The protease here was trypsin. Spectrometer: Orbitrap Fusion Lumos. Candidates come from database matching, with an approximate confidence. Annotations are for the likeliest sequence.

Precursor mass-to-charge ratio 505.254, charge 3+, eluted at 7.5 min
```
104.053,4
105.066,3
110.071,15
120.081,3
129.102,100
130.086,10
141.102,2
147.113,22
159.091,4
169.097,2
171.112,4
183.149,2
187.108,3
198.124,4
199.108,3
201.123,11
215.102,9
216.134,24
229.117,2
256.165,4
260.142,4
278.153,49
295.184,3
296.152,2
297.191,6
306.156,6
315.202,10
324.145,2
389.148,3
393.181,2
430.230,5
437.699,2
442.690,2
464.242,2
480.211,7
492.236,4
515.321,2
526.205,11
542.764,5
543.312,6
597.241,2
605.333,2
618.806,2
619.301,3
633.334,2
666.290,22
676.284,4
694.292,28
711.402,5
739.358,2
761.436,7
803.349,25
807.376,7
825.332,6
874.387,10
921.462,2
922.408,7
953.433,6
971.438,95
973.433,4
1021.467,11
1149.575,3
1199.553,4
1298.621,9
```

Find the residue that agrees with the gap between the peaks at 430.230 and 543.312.
It works out to 113.082, which fits leucine or isoleucine (L/I) (residue mass 113.084).

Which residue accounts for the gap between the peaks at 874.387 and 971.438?
A difference of 97.051 is observed; it matches proline (P), residue mass 97.053.

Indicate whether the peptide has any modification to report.
No modification to report.

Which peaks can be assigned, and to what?
- y1+, 147.113
- y2+, 278.153
- y3+, 393.181
- y4+, 480.211
- y5+, 666.290
- y6+, 803.349
- y7+, 874.387
- y7++, 437.699
- y8+, 971.438
- y9++, 542.764
- y10+, 1199.553
- y11+, 1298.621
- b2+, 216.134
- b3+, 315.202
- b4+, 430.230
- b5+, 543.312
- b7+, 711.402
- b11++, 618.806
- y1-H2O+, 129.102
- y1-NH3+, 130.086
- y2-H2O+, 260.142
- y8-H2O+, 953.433
- b2-H2O+, 198.124
- b2-NH3+, 199.108
- b3-H2O+, 297.191
- a5+, 515.321
- internal PA-CO, 141.102
- internal PA, 169.097
- internal VD-CO, 187.108
- internal DI-CO, 201.123
- internal VD, 215.102
- internal DI, 229.117
- internal HW-CO, 296.152
- internal PAH, 306.156
- internal HW, 324.145
- internal WSD, 389.148
- internal PAHW, 492.236
- internal HWSD, 526.205
- internal PAHWSD, 694.292
- imm. M, 104.053
- imm. H, 110.071
- imm. W, 159.091

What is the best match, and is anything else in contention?
1. SKVDIPAHWSDMK (0.99)

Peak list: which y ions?
y1, y2, y3, y4, y5, y6, y7, y8, y9, y10 and y11.

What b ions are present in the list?
b2, b3, b4, b5, b7 and b11.